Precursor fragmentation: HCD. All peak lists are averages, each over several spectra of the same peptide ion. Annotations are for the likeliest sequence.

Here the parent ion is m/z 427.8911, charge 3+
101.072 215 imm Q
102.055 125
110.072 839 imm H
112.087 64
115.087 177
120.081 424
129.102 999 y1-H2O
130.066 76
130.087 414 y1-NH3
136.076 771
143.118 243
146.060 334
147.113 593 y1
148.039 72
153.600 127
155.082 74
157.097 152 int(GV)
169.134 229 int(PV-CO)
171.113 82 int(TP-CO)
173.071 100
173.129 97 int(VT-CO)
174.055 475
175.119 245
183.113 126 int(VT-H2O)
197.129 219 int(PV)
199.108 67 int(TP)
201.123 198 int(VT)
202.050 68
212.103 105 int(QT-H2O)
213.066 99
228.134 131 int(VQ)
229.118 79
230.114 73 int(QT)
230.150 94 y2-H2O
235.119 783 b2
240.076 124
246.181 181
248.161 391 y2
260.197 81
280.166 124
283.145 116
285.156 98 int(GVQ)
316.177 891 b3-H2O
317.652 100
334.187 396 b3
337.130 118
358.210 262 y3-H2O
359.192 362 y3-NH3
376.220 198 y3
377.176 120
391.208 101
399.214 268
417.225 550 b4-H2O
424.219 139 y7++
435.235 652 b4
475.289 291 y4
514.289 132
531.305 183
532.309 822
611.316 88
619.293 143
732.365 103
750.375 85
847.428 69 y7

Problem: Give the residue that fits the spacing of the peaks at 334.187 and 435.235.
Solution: The peaks are 101.048 apart, matching threonine (T) with residue mass 101.048.

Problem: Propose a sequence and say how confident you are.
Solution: HPVTPW(diox)GVQTK
Posterior probability: 99%
Lower-ranked matches: none close

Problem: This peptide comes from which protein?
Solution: Large ribosomal subunit protein uL2 (rplB, P60422), residues 243 to 253.

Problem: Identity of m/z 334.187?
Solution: m/z 334.187 = b3; the first 3 residues (HPV), charge 1+.